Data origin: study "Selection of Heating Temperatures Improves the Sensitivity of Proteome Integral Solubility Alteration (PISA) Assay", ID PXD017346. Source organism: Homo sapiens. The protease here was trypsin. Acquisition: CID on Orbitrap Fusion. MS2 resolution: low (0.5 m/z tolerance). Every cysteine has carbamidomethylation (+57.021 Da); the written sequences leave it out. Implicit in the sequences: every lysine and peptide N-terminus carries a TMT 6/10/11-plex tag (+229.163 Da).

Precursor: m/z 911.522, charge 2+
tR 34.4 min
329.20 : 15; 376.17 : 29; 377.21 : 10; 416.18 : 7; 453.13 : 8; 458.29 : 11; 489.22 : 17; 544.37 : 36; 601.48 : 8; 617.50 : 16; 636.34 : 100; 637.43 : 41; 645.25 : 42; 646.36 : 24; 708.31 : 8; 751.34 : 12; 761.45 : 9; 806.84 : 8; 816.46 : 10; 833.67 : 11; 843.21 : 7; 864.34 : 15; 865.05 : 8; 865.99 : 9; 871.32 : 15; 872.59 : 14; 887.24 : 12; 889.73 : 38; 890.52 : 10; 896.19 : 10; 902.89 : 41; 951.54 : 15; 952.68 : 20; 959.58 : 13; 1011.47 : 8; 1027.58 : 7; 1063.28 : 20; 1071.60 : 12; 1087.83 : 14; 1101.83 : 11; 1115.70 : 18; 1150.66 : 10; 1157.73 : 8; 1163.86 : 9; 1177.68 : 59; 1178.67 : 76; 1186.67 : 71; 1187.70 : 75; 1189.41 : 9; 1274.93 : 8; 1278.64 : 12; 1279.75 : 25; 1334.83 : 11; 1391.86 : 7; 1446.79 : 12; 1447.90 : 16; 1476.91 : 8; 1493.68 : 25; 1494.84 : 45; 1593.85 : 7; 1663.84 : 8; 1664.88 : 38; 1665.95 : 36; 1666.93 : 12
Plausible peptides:
1. VSQTPESLDFLK | secure
Modified residues: only the fixed ones
Molecular formula: C77[13C]8H138N16[15N]2O25
Bonds covered: 10 of 11
From protein: Unconventional myosin-Ie (MYO1E, Q12965)
Residues: 1008-1019
Precursor neutral mass: 1821.029 Da
Marked peaks:
329.20 : 15 [b(1)]; 376.17 : 29 [y(1)]; 377.21 : 10 [y(1) M+1]; 416.18 : 7 [b(2)]; 453.13 : 8 [none]; 458.29 : 11 [none]; 489.22 : 17 [y(2)]; 544.37 : 36 [b(3)]; 601.48 : 8 [none]; 617.50 : 16 [none]; 636.34 : 100 [y(3)]; 637.43 : 41 [y(3) M+1]; 645.25 : 42 [b(4)]; 646.36 : 24 [none]; 708.31 : 8 [none]; 751.34 : 12 [y(4)]; 761.45 : 9 [none]; 806.84 : 8 [none]; 816.46 : 10 [none]; 833.67 : 11 [none]; 843.21 : 7 [none]; 864.34 : 15 [y(5)]; 865.05 : 8 [none]; 865.99 : 9 [none]; 871.32 : 15 [b(6)]; 872.59 : 14 [none]; 887.24 : 12 [none]; 889.73 : 38 [none]; 890.52 : 10 [none]; 896.19 : 10 [none]; 902.89 : 41 [prec-H2O^2]; 951.54 : 15 [y(6)]; 952.68 : 20 [none]; 959.58 : 13 [none]; 1011.47 : 8 [none]; 1027.58 : 7 [none]; 1063.28 : 20 [none]; 1071.60 : 12 [b(8)]; 1087.83 : 14 [none]; 1101.83 : 11 [none]; 1115.70 : 18 [none]; 1150.66 : 10 [none]; 1157.73 : 8 [none]; 1163.86 : 9 [none]; 1177.68 : 59 [y(8)]; 1178.67 : 76 [none]; 1186.67 : 71 [b(9)]; 1187.70 : 75 [none]; 1189.41 : 9 [none]; 1274.93 : 8 [none]; 1278.64 : 12 [y(9)]; 1279.75 : 25 [none]; 1334.83 : 11 [none]; 1391.86 : 7 [none]; 1446.79 : 12 [b(11)]; 1447.90 : 16 [none]; 1476.91 : 8 [none]; 1493.68 : 25 [y(11)]; 1494.84 : 45 [none]; 1593.85 : 7 [none]; 1663.84 : 8 [none]; 1664.88 : 38 [none]; 1665.95 : 36 [none]; 1666.93 : 12 [none]